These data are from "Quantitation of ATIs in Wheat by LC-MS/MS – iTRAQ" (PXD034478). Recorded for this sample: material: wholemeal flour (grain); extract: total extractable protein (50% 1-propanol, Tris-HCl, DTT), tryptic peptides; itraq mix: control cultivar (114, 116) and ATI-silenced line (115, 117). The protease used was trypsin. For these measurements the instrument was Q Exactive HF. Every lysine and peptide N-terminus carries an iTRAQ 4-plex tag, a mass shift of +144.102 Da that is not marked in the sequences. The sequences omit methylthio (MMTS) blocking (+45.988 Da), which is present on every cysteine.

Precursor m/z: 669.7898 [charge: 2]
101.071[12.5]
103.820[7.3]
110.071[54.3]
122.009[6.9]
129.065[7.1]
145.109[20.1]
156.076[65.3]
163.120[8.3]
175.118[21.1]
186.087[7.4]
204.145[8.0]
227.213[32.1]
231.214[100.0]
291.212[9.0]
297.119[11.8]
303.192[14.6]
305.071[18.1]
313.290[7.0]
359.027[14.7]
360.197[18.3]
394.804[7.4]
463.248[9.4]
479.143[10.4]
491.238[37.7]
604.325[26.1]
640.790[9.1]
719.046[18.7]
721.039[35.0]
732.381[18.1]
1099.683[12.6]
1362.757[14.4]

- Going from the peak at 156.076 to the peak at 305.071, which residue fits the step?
  Taking the difference yields 148.995, in agreement with cysteine (C) with methylthio (MMTS) blocking, residue mass 148.997.

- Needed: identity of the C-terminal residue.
  Histidine (H)

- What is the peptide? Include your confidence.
  SQMLQQSSCH (confident, 99%)

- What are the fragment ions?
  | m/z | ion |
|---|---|
| 156.08 | y(1) |
| 305.07 | y(2) |
| 479.14 | y(4) |
| 360.20 | b(2) |
| 491.24 | b(3) |
| 604.33 | b(4) |
| 732.38 | b(5) |
| 204.15 | a(1) |
| 463.25 | a(3) |
| 101.07 | imm. Q |
| 110.07 | imm. H |
| 145.11 | cleaved tag |

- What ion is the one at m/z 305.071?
  The ion at m/z 305.071 is y(2), corresponding to the last 2 residues (CH), charge 1+.

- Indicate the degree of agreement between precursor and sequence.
  We calculate m/z 669.7897, so the error is +0.2 ppm.

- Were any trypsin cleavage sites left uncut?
  None were missed.